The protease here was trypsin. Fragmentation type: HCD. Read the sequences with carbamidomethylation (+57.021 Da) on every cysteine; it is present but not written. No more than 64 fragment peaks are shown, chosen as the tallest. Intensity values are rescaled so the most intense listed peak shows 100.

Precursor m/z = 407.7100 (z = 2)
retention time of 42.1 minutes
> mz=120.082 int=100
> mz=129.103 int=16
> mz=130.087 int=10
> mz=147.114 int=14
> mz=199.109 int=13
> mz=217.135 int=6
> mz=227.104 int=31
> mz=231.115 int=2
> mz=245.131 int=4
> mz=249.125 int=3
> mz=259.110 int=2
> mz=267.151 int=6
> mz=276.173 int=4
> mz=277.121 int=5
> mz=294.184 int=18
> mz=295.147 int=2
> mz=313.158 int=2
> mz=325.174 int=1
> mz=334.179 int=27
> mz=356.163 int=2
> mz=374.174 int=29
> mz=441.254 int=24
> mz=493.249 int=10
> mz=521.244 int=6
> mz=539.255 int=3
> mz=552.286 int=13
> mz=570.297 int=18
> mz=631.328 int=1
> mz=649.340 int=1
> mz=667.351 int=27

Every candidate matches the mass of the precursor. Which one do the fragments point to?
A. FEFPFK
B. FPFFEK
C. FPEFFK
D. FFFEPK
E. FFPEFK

C = FPEFFK. The b and y ions that match come to 6 for A, 6 for B, 9 for C, 4 for D and 6 for E.

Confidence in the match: strong
Explained peaks: 120.082 [imm. F], 129.103 [y1-H2O], 130.087 [y1-NH3], 147.114 [y1], 199.109 [int. PE-CO], 217.135 [a2], 227.104 [int. PE], 245.131 [b2], 249.125 [int. EF-CO], 259.110 [int. EF-H2O], 267.151 [int. FF-CO], 276.173 [y2-H2O], 277.121 [int. EF], 294.184 [y2], 295.147 [int. FF], 325.174 [y5-H2O++], 334.179 [y5++], 356.163 [b3-H2O], 374.174 [b3], 441.254 [y3], 493.249 [a4], 521.244 [b4], 552.286 [y4-H2O], 570.297 [y4], 649.340 [y5-H2O], 667.351 [y5]